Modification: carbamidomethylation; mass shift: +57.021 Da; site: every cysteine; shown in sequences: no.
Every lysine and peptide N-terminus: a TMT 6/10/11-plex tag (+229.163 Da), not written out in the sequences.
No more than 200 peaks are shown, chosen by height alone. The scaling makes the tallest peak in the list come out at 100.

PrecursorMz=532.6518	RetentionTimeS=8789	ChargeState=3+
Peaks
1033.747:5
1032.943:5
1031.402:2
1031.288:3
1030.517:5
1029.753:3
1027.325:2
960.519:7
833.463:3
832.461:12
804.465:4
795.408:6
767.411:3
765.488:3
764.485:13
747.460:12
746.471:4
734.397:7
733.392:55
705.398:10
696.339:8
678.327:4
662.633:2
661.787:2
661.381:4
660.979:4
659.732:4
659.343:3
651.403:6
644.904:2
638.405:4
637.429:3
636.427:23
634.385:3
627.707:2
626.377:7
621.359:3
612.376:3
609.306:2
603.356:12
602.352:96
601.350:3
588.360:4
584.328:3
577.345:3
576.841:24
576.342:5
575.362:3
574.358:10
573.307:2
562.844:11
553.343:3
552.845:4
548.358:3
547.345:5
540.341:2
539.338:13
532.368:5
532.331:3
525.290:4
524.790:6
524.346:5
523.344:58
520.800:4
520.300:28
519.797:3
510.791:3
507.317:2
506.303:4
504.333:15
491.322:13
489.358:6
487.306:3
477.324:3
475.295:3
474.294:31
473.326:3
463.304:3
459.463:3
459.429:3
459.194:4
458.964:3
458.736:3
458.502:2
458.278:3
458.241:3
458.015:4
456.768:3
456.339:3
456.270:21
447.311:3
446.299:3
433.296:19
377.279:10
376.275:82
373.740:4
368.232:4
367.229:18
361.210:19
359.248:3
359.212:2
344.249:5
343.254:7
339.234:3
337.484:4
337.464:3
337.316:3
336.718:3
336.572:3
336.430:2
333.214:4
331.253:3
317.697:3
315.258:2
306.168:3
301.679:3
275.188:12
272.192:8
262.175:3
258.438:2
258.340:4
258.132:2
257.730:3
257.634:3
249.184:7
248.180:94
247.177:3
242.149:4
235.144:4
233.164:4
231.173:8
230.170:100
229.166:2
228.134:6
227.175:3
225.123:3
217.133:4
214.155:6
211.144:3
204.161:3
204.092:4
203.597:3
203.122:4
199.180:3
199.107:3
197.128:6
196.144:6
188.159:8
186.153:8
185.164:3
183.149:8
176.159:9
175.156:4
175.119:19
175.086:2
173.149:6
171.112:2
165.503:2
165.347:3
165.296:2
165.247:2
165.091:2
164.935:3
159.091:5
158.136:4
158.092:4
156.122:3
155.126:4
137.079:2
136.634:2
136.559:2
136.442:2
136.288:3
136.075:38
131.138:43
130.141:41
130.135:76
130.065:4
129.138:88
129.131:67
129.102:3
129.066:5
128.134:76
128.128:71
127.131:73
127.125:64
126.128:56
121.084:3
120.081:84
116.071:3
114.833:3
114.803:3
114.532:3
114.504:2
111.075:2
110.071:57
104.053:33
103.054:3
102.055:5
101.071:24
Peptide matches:
1. MLQMVQLFK (99%)
PTMs: only the fixed ones
Calculated monoisotopic mass: 1594.9345 Da
Explained intensity: 61%
Bonds covered: 8 of 8
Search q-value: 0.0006
From protein: SEC14 domain and spectrin repeat-containing protein 1 (Sestd1, Q80UK0)
Location: 493-501
Protein's organism: Mus musculus
Order not fixed by the main ion series: none
Explained peaks:
101.071	immonium Q
104.053	immonium M
120.081	immonium F
121.084	immonium F isotope
126.128	reporter ion
127.125	reporter ion
127.131	reporter ion
128.128	reporter ion
128.134	reporter ion
129.131	reporter ion
129.138	reporter ion
130.135	reporter ion
130.141	reporter ion
131.138	reporter ion
230.170	whole tag
231.173	whole tag isotope
262.175	y2 2+
333.214	a1
359.248	y1-NH3
361.210	b1
376.275	y1
377.279	y1 isotope
446.299	a2
474.294	b2
475.295	b2 isotope
523.344	y2
524.346	y2 isotope
574.358	a3
575.362	a3 isotope
602.352	b3
603.356	b3 isotope
636.427	y3
637.429	y3 isotope
705.398	a4
733.392	b4
734.397	b4 isotope
746.471	y4-H2O
747.460	y4-NH3
764.485	y4
765.488	y4 isotope
804.465	a5
832.461	b5
833.463	b5 isotope
960.519	b6

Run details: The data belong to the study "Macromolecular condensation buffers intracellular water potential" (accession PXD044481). Sample from Mus musculus. Primary mouse lung fibroblasts were adapted for two weeks to different temperatures and medium osmolarities to study proteome and phosphoproteome adaptation to changes in water potential. Ten samples (five conditions in duplicate) were TMT-labelled, pooled and fractionated. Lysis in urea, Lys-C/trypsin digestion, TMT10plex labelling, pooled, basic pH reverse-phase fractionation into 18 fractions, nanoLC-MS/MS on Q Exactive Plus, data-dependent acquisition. Digest: trypsin. How were the ions fragmented? By HCD.